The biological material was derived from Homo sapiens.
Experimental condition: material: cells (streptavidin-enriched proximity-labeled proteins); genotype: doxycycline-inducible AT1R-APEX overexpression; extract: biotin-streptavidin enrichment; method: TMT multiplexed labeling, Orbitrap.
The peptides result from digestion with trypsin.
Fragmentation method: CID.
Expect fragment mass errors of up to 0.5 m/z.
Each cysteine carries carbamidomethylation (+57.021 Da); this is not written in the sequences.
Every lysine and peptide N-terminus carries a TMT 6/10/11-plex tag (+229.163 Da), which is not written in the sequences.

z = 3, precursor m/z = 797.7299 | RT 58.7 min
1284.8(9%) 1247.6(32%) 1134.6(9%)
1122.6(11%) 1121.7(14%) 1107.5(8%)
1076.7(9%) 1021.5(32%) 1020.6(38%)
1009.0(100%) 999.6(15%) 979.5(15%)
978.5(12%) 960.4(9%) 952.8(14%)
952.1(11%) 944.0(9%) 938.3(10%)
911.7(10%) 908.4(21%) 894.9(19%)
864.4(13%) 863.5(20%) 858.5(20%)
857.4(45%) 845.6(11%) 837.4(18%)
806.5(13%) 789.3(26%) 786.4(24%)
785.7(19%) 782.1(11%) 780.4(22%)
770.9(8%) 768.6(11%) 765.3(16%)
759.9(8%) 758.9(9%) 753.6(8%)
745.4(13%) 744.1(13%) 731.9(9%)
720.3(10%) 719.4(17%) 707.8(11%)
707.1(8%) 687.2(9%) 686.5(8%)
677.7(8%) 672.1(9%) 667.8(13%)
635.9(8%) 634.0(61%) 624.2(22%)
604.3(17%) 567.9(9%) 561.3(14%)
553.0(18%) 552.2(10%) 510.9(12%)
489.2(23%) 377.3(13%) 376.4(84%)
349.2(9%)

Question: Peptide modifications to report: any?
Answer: No, none to report.

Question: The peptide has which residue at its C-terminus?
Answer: K = lysine.

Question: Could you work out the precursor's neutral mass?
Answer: 2390.168 Da, where the mass equals 3 times (m/z − 1.00728).

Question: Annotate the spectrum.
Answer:
ion	m/z
y_1	376.4
y_2	489.2
y_3	604.3
y_4	719.4
y_5	806.5
y_6	863.5
y_7	978.5
y_8	1107.5
y_9^2	635.9
y_10^2	686.5
y_14^2	952.8
b_6	857.4
b_7	1020.6
b_8	1121.7
b_8^2	561.3
b_9	1284.8
b_15^2	952.1
y_7-H2O	960.4
b_9-H2O^2	634.0
b_16-H2O^2	999.6
y_1 isotope	377.3
y_4 isotope	720.3
b_6 isotope	858.5
y_6 isotope	864.4
b_8 isotope	1122.6

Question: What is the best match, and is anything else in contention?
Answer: AADWALYTYEDGSDDLK [99%]